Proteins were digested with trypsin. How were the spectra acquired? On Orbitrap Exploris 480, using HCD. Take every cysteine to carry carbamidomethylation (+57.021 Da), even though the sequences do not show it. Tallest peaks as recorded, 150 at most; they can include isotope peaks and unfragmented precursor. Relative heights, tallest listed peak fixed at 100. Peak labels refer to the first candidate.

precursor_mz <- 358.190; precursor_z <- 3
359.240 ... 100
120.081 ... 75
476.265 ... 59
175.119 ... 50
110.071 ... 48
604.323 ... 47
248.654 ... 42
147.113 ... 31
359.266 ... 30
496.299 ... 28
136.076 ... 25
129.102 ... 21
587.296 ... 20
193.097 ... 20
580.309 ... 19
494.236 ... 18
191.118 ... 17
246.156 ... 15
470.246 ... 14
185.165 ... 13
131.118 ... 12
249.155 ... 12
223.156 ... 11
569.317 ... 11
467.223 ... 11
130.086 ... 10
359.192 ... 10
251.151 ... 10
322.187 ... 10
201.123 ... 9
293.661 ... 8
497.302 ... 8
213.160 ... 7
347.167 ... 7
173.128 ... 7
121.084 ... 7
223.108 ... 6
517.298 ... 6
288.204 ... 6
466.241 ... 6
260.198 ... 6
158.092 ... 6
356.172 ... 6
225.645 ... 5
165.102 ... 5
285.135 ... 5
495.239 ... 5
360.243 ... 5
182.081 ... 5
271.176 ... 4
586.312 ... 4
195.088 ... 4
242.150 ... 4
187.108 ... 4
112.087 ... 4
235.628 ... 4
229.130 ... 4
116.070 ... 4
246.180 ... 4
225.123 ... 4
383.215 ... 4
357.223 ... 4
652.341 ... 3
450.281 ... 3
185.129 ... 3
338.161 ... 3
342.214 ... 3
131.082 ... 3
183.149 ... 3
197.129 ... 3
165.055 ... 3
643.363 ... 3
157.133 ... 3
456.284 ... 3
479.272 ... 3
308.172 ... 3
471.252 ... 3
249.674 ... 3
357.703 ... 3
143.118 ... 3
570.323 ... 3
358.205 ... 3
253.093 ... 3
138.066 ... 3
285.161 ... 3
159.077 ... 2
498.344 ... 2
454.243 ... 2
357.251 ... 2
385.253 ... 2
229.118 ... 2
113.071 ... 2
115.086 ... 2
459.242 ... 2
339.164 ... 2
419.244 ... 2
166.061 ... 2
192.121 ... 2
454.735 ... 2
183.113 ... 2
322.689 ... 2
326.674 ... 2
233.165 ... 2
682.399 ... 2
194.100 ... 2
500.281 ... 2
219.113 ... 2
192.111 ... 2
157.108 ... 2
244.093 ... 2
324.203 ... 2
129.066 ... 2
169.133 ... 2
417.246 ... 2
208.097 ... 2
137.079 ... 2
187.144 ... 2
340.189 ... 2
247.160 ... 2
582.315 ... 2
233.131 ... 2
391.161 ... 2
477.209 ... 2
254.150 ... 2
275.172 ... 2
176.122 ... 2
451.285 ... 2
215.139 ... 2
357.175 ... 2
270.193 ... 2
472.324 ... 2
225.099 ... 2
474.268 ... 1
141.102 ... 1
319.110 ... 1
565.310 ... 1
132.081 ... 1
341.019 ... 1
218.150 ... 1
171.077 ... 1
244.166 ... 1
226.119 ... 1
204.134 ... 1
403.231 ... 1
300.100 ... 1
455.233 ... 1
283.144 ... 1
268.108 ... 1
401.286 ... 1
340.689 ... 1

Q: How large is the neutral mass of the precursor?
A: That works out to 1071.548 Da: (m/z − 1.00728) × 3.

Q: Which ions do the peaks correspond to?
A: 175.119 = y1+ +R, 246.156 = y2+ +A, 383.215 = y3+ +H, 192.111 = y3++, 470.246 = y4+ +S, 235.628 = y4++, 569.317 = y5+ +V, 285.161 = y5++, 682.399 = y6+ +I, 391.161 = b3+ +FQD, 157.108 = y1-H2O+, 158.092 = y1-NH3+, 229.130 = y2-NH3+, 454.243 = y8-H2O++, 454.735 = y8-NH3++, 357.175 = internal-QDI, 110.071 = imm. H, 112.087 = imm. R-NH3, 120.081 = imm. F, 121.084 = imm. F M+1, 176.122 = y1+ M+1, 247.160 = y2+ M+1, 455.233 = y8-NH3++ M+1, 471.252 = y4+ M+1, 570.323 = y5+ M+1

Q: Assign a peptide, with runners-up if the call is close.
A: FQDIVSHAR
ID confidence: very high, 99%

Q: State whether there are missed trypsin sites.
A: No site was missed.

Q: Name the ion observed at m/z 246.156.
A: The peak at m/z 246.156 belongs to y2+, i.e. the last 2 residues (AR), charge 1+.

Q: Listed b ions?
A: b3.